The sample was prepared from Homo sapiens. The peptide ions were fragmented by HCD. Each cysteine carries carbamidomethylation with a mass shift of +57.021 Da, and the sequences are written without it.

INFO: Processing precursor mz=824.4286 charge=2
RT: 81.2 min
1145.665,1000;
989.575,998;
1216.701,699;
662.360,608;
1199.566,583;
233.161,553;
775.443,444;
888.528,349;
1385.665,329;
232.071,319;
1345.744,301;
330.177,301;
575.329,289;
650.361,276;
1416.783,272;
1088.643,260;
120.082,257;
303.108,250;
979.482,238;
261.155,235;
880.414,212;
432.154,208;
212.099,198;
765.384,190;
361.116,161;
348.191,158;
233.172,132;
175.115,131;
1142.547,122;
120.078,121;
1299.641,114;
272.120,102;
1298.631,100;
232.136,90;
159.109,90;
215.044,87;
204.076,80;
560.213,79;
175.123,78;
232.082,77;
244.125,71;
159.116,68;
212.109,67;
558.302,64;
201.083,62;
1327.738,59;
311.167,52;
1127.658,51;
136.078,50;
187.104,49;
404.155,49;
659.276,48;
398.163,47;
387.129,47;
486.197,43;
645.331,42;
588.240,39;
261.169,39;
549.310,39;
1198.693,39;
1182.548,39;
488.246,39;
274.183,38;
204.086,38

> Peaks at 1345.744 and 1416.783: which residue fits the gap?
The interval measures 71.039 and matches alanine (A), residue mass 71.037.

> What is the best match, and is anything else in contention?
ACAEAGVTLISPFVGR (almost certain, 99%)

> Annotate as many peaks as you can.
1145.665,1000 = y11;
989.575,998 = y9;
1216.701,699 = y12;
662.360,608 = y6;
1199.566,583 = n/a;
233.161,553 = n/a;
775.443,444 = y7;
888.528,349 = y8;
1385.665,329 = n/a;
232.071,319 = n/a;
1345.744,301 = y13;
330.177,301 = n/a;
575.329,289 = y5;
650.361,276 = n/a;
1416.783,272 = y14;
1088.643,260 = y10;
120.082,257 = immonium F;
303.108,250 = b3;
979.482,238 = n/a;
261.155,235 = n/a;
880.414,212 = n/a;
432.154,208 = b4;
212.099,198 = n/a;
765.384,190 = n/a;
361.116,161 = internal CAE;
348.191,158 = n/a;
233.172,132 = n/a;
175.115,131 = n/a;
1142.547,122 = n/a;
120.078,121 = n/a;
1299.641,114 = b13-H2O;
272.120,102 = n/a;
1298.631,100 = n/a;
232.136,90 = n/a;
159.109,90 = n/a;
215.044,87 = n/a;
204.076,80 = n/a;
560.213,79 = b6;
175.123,78 = n/a;
232.082,77 = n/a;
244.125,71 = n/a;
159.116,68 = n/a;
212.109,67 = n/a;
558.302,64 = y5-NH3;
201.083,62 = n/a;
1327.738,59 = y13-H2O;
311.167,52 = n/a;
1127.658,51 = y11-H2O;
136.078,50 = n/a;
187.104,49 = n/a;
404.155,49 = n/a;
659.276,48 = b7;
398.163,47 = n/a;
387.129,47 = n/a;
486.197,43 = n/a;
645.331,42 = y6-NH3;
588.240,39 = n/a;
261.169,39 = n/a;
549.310,39 = n/a;
1198.693,39 = y12-H2O;
1182.548,39 = n/a;
488.246,39 = n/a;
274.183,38 = n/a;
204.086,38 = n/a